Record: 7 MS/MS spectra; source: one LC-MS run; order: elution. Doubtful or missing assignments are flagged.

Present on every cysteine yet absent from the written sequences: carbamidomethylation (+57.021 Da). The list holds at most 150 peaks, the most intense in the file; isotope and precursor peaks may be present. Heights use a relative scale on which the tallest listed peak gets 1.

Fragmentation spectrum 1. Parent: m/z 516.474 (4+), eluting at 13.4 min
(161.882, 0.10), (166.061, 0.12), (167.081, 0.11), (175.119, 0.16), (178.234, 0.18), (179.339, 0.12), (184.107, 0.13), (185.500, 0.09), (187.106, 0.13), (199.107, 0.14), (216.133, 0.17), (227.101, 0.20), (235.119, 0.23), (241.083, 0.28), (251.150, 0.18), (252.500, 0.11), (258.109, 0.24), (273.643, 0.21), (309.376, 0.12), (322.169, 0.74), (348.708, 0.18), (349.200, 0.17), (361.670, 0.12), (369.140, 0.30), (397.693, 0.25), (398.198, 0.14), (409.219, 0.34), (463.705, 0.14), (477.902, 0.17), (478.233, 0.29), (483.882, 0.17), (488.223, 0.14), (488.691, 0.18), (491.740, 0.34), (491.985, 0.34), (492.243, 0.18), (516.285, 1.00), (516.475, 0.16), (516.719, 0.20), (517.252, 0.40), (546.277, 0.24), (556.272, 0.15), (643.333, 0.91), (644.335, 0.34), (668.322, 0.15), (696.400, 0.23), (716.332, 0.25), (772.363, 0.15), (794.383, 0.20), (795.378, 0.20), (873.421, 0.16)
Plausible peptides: {"IHRDSGDNS[Phospho]QTEPHSFR": "45%", "IHRDS[Phospho]GDNSQTEPHSFR": "40%"}
Too few site-determining ions to place the modification firmly.
Protein match: High affinity cAMP-specific and IBMX-insensitive 3',5'-cyclic phosphodiesterase 8B (Pde8b, E9Q4S1)
What each peak is, assuming the first: 643.333 -> y5 | 322.169 -> y5^2 | 409.219 -> y3 | 644.335 -> y5+i | 546.277 -> y4 | 273.643 -> y4^2 | 251.150 -> b2 | 175.119 -> y1 | 873.421 -> y7 | 516.475 -> precursor^4

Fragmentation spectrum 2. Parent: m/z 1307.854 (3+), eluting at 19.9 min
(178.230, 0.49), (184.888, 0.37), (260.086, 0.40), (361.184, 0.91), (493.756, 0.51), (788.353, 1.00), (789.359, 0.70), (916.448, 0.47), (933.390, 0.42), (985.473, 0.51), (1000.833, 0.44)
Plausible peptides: {"SGDET[Phospho]PGSEAPGDKAVEEQGDDQDSEKS[Phospho]KPAGSDGER": "15%", "SGDET[Phospho]PGSEAPGDKAVEEQGDDQDS[Phospho]EKSKPAGSDGER": "10%", "SGDET[Phospho]PGS[Phospho]EAPGDKAVEEQGDDQDSEKSKPAGSDGER": "10%", "SGDETPGS[Phospho]EAPGDKAVEEQGDDQDSEKS[Phospho]KPAGSDGER": "10%"}
Too few site-determining ions to place the modification firmly.
What each peak is, assuming the first: 788.353 -> y8 | 361.184 -> y3 | 789.359 -> y8+i | 985.473 -> y10-H3PO4 | 916.448 -> y9 | 260.086 -> b3

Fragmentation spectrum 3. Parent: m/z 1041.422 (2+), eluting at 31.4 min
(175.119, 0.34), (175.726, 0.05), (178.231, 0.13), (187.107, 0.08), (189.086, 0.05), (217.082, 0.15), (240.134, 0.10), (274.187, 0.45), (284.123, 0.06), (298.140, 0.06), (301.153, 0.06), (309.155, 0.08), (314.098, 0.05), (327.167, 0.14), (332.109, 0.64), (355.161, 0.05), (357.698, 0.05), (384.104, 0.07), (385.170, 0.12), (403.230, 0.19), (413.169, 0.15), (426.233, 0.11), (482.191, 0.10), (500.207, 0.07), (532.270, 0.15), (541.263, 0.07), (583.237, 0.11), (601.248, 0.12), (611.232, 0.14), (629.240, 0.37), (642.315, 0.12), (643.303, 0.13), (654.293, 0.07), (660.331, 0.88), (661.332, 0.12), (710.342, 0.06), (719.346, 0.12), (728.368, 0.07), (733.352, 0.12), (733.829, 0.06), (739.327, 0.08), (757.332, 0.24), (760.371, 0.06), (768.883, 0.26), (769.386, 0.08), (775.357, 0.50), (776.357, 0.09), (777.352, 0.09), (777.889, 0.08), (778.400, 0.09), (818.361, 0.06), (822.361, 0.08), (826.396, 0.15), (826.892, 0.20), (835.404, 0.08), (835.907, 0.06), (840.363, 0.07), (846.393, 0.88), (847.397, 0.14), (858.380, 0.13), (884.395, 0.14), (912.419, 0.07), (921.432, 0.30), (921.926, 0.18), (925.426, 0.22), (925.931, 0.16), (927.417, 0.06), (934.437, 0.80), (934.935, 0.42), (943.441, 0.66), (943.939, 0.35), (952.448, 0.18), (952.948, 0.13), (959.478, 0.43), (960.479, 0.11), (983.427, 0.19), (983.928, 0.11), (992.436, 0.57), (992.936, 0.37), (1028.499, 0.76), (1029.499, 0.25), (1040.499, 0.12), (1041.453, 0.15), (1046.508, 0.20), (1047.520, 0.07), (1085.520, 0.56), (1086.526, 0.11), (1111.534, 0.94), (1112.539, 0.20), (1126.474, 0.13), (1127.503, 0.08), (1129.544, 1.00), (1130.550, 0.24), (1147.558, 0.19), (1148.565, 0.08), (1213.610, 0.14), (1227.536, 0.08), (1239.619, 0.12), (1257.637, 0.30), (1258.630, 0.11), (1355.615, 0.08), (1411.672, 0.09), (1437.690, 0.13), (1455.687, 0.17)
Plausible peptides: {"TDDVS[Phospho]EKTS[Phospho]LADQEEVR": "98%"}
Mods: phosphorylation on S5 and phosphorylation on S9; Matched intensity: 49%; Protein match: Phospholipid-transporting ATPase IA (Atp8a1, P70704)
What each peak is: 1129.544 -> y10-H3PO4 | 660.331 -> y5 | 846.393 -> y7 | 1028.499 -> y9-H3PO4 | 332.109 -> b3 | 992.436 -> precursor-H3PO4^2 | 775.357 -> y6 | 274.187 -> y2 | 959.478 -> y8 | 629.240 -> b6-H3PO4 | 992.936 -> precursor-H3PO4^2+i | 175.119 -> y1 | 1257.637 -> y11-H3PO4 | 1029.499 -> y9-H3PO4+i | 757.332 -> b7-H3PO4 | 1130.550 -> y10-H3PO4+i | 403.230 -> y3 | 217.082 -> b2 | 532.270 -> y4 | 413.169 -> b4-H2O | 884.395 -> y15-H3PO4^2 | 847.397 -> y7+i | 643.303 -> y5-NH3 | 858.380 -> b8-H3PO4 | 1126.474 -> y9 | 642.315 -> y5-H2O | 661.332 -> y5+i | 960.479 -> y8+i | 1258.630 -> y11-H3PO4+i | 776.357 -> y6+i | 1355.615 -> y11 | 733.829 -> y12-H2O^2 | 314.098 -> b3-H2O | 189.086 -> a2

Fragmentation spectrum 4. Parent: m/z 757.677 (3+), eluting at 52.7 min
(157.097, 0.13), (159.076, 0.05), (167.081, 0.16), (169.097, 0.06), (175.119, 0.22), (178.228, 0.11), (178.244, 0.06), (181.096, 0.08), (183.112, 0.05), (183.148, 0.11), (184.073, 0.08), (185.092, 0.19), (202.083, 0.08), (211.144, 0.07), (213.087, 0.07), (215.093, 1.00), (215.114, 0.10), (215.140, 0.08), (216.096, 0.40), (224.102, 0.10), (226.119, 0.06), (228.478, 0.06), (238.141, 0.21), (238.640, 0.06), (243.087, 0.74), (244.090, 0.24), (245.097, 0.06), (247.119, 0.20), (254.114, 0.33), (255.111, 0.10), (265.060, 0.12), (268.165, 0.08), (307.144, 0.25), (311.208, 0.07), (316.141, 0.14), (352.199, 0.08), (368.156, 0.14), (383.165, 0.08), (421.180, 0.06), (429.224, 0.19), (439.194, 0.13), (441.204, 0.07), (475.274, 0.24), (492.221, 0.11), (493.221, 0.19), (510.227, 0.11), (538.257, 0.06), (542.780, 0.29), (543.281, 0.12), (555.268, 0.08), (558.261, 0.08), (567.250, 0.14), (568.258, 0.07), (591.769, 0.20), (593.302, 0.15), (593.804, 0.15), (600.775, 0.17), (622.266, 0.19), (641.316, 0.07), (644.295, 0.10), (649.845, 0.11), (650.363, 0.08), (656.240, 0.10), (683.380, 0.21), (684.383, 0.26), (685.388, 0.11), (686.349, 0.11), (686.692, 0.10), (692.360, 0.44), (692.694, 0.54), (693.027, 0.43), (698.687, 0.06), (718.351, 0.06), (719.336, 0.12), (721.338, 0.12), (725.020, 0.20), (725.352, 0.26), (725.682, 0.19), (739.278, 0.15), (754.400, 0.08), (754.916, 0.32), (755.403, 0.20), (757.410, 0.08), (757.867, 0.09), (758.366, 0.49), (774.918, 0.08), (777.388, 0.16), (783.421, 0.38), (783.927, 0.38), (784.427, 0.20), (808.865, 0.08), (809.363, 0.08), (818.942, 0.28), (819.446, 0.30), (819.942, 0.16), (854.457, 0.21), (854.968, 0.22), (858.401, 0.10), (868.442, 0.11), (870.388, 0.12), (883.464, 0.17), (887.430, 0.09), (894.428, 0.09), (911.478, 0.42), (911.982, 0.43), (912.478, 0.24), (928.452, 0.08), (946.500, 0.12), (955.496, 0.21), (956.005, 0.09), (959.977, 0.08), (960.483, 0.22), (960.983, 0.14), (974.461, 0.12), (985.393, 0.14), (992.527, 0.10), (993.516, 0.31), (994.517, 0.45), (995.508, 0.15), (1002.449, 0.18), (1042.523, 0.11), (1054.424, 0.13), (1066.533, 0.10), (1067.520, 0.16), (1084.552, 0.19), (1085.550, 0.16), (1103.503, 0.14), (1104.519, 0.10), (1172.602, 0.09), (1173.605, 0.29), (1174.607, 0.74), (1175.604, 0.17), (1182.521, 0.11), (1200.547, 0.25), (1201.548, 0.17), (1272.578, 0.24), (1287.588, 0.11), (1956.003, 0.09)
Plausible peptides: {"S[Phospho]PSGGAAGPLLTPSQS[Phospho]LDGSRR": "70%", "S[Phospho]PSGGAAGPLLTPS[Phospho]QSLDGSRR": "20%", "SPS[Phospho]GGAAGPLLTPSQS[Phospho]LDGSRR": "5%"}
Too few site-determining ions to place the modification firmly.
Protein match: BTB/POZ domain-containing protein KCTD12 (Kctd12, Q6WVG3)
What each peak is, assuming the first: 911.982 -> y19-H3PO4^2+i | 911.478 -> y19-H3PO4^2 | 783.421 -> y15-H3PO4^2 | 783.927 -> y15-H3PO4^2+i | 254.114 -> b3-H3PO4 | 754.916 -> y14-H3PO4^2 | 819.446 -> y16-H3PO4^2+i | 542.780 -> y10-H3PO4^2 | 818.942 -> y16-H3PO4^2 | 725.352 -> precursor-H3PO4^3+i | 475.274 -> y4 | 912.478 -> y19-H3PO4^2+2i | 960.483 -> y19^2 | 175.119 -> y1 | 238.141 -> y4^2 | 854.457 -> y17-H3PO4^2 | 725.020 -> precursor-H3PO4^3 | 784.427 -> y15-H3PO4^2+2i | 591.769 -> y10^2 | 725.682 -> precursor-H3PO4^3+2i | 1084.552 -> y10-H3PO4 | 777.388 -> b10-H3PO4 | 1085.550 -> y10-H3PO4+i | 819.942 -> y16-H3PO4^2+2i | 167.081 -> b2-H3PO4 | 593.302 -> y11-H3PO4^2 | 593.804 -> y11-H3PO4^2+i | 368.156 -> b5-H3PO4 | 567.250 -> b8-H3PO4 | 960.983 -> y19^2+i | 439.194 -> b6-H3PO4 | 265.060 -> b2 | 543.281 -> y10-H3PO4^2+i | 870.388 -> y7 | 510.227 -> b7-H3PO4 | 649.845 -> y12-H3PO4^2 | 1182.521 -> y10 | 686.349 -> y6-NH3 | 894.428 -> y17-H2O^2 | 184.073 -> internal SGG-H2O | 268.165 -> internal GPL | 202.083 -> internal SGG | 352.199 -> y6^2 | 568.258 -> b8-H3PO4+i | 238.640 -> y4^2+i | 226.119 -> internal AGP

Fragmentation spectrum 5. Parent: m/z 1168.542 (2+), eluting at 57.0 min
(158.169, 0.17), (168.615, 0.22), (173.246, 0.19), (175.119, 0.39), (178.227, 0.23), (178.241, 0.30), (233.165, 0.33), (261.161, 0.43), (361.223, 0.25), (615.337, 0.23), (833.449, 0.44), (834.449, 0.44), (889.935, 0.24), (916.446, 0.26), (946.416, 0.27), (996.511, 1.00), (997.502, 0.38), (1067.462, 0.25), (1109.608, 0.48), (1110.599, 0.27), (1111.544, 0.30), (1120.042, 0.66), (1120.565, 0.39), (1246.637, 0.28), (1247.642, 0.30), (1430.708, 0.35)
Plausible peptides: {"FIEAGQYNS[Phospho]HLYGTSVQSVR": "50%", "FIEAGQY[Phospho]NSHLYGTSVQSVR": "40%"}
Too few site-determining ions to place the modification firmly.
Protein match: Disks large homolog 4 (Dlg4, Q62108)
What each peak is, assuming the first: 996.511 -> y9 | 1109.608 -> y10 | 833.449 -> y8 | 834.449 -> y8+i | 261.161 -> b2 | 175.119 -> y1 | 233.165 -> a2 | 1247.642 -> y11+i | 1246.637 -> y11 | 361.223 -> y3

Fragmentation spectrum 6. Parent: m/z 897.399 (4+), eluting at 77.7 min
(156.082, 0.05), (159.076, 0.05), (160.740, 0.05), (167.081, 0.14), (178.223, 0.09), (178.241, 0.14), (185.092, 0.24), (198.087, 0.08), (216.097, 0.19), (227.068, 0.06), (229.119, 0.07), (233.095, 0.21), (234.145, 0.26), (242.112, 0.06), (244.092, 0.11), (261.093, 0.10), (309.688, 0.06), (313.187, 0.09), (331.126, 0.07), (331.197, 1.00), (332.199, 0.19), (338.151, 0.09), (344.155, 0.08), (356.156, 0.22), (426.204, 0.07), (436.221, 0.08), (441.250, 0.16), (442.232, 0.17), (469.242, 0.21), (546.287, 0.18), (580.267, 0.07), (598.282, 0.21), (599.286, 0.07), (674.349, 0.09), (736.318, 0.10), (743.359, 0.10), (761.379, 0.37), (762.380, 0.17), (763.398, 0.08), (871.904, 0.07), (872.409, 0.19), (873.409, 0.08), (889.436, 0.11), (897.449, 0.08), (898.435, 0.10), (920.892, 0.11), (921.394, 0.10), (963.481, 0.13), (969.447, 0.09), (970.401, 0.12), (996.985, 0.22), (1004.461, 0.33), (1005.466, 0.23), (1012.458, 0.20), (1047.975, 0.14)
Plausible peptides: {"EMPGS[Phospho]NIESS[Phospho]PEVEERPAVLSALDQSQSQPSK": "25%", "EMPGSNIESS[Phospho]PEVEERPAVLS[Phospho]ALDQSQSQPSK": "20%", "EMPGSNIES[Phospho]S[Phospho]PEVEERPAVLSALDQSQSQPSK": "20%", "EMPGS[Phospho]NIESSPEVEERPAVLS[Phospho]ALDQSQSQPSK": "10%"}
Too few site-determining ions to place the modification firmly.
What each peak is, assuming the first: 331.197 -> y3 | 761.379 -> y7 | 1004.461 -> y9 | 234.145 -> y2 | 185.092 -> internal PS | 1005.466 -> y9+i | 233.095 -> a2 | 872.409 -> y8-NH3 | 216.097 -> internal QS | 332.199 -> y3+i | 546.287 -> y5 | 442.232 -> y4-NH3 | 762.380 -> y7+i | 441.250 -> y4-H2O | 167.081 -> internal PS-H2O | 889.436 -> y8 | 244.092 -> internal DQ | 261.093 -> b2 | 313.187 -> y3-H2O | 674.349 -> y6 | 436.221 -> y8-H2O^2 | 344.155 -> internal QSQ | 198.087 -> internal QS-H2O | 873.409 -> y8-NH3+i | 229.119 -> internal EV | 331.126 -> internal DQS | 159.076 -> internal SA

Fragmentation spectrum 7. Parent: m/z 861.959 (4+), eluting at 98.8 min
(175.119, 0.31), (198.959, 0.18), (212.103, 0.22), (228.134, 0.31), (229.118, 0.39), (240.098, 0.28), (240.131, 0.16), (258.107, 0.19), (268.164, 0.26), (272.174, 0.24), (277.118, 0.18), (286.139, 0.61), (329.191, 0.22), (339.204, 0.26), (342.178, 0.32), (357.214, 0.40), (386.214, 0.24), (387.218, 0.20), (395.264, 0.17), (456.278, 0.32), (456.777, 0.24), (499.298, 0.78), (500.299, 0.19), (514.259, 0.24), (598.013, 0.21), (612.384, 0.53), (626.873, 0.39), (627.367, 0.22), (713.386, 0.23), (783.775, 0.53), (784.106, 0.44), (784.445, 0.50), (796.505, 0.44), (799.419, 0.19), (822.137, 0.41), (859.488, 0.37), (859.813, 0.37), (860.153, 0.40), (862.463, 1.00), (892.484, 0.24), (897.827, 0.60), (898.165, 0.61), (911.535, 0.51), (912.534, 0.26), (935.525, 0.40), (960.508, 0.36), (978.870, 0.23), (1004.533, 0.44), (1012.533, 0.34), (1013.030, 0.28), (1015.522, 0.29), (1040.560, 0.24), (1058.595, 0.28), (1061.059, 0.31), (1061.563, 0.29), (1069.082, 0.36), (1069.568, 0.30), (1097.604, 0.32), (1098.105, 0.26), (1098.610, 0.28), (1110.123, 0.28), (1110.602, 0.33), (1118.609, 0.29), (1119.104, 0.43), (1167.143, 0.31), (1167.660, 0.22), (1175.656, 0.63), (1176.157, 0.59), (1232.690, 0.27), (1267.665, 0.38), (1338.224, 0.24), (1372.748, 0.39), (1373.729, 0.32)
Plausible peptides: {"LATLGGSQALGLDSEIGNFEVGKEFDALLINPR": "90%"}
Mods: none; Matched intensity: 25%; Protein match: Guanine deaminase (Gda, Q9R111)
What each peak is: 499.298 -> y4 | 286.139 -> internal GLD | 612.384 -> y5 | 911.535 -> y8 | 796.505 -> y7 | 1372.748 -> y12 | 1267.665 -> b25^2 | 456.278 -> b5 | 228.134 -> internal LGG | 175.119 -> y1 | 1058.595 -> y9 | 268.164 -> b3-H2O | 912.534 -> y8+i | 386.214 -> y3 | 272.174 -> y2 | 500.299 -> y4+i | 799.419 -> b9

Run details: Sample source (organism): Mus musculus. Recorded for this sample: strain: C57; material: sensorimotor cortex homogenate; treatment: alpha-synuclein preformed fibrils; time: 3 months post-injection; extract: phosphopeptide enrichment (PolyMAC). The peptides come from proteins digested with trypsin. How were the spectra acquired? On Orbitrap Fusion Lumos, using HCD.